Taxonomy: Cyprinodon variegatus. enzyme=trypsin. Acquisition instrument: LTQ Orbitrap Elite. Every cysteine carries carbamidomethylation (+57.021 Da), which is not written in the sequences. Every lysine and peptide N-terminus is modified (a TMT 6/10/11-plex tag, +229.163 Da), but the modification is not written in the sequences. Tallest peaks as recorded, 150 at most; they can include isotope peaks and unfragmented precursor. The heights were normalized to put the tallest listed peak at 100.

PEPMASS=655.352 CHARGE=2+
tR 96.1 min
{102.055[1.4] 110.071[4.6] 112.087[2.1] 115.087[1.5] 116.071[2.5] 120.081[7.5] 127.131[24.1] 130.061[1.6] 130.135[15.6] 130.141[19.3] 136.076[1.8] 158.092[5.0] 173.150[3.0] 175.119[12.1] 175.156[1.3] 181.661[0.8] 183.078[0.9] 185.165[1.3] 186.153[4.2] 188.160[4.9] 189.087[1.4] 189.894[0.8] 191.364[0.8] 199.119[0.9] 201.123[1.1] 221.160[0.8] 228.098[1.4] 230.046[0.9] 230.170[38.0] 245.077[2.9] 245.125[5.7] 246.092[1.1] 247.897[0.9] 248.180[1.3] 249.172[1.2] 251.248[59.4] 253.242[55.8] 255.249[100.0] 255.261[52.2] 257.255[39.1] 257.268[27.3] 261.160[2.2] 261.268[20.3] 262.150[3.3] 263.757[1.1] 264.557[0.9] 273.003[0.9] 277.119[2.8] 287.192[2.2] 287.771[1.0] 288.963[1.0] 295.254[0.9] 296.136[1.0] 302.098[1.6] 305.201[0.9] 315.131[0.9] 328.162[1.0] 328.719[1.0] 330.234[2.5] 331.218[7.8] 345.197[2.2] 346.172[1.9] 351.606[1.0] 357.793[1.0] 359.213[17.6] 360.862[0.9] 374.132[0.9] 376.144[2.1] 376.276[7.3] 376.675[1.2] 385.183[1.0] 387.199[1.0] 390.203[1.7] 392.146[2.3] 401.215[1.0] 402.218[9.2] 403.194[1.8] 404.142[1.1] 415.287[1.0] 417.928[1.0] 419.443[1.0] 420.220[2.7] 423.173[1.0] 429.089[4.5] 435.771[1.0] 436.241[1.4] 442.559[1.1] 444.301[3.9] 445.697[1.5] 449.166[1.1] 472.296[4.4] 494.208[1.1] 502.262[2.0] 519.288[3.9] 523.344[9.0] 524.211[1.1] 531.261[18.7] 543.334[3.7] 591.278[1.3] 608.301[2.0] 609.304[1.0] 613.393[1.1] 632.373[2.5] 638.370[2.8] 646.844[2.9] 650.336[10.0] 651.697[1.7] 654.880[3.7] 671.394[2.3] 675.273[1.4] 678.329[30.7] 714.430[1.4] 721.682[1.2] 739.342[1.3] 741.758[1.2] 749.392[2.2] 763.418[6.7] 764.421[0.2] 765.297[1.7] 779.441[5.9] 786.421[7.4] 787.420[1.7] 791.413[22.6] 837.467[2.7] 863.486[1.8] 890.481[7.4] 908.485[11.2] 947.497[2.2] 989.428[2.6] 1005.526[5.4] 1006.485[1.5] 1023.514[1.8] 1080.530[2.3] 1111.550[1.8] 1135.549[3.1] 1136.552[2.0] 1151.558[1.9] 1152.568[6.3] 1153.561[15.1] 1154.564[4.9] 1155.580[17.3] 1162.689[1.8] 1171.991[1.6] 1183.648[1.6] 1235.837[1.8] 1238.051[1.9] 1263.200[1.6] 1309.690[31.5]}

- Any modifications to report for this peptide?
  None to report.

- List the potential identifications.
  GDEFLVGTSR
Est. probability: 0.99
Competing matches: none

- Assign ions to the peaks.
  230.170 = cleaved tag, 1309.690 = parent, 678.329 = b4, 127.131 = reporter, 791.413 = b5, 130.141 = reporter, 531.261 = b3, 130.135 = reporter, 175.119 = y1, 908.485 = y8, 650.336 = a4, 402.218 = b2, 120.081 = immonium F, 890.481 = b6, 763.418 = a5, 779.441 = y7, 245.125 = y2-NH3, 158.092 = y1-NH3, 519.288 = y5, 262.150 = y2, 646.844 = parent-NH3++, 420.220 = y4, 632.373 = y6, 392.146 = DEF internal, 287.192 = b1, 947.497 = b7, 112.087 = immonium R-NH3, 502.262 = y5-NH3, 346.172 = y3-NH3, 403.194 = y4-NH3, 1023.514 = y9, 390.203 = EFL internal, 1006.485 = y9-NH3, 102.055 = immonium E, 374.132 = DEF-H2O internal, 764.421 = a5 iso1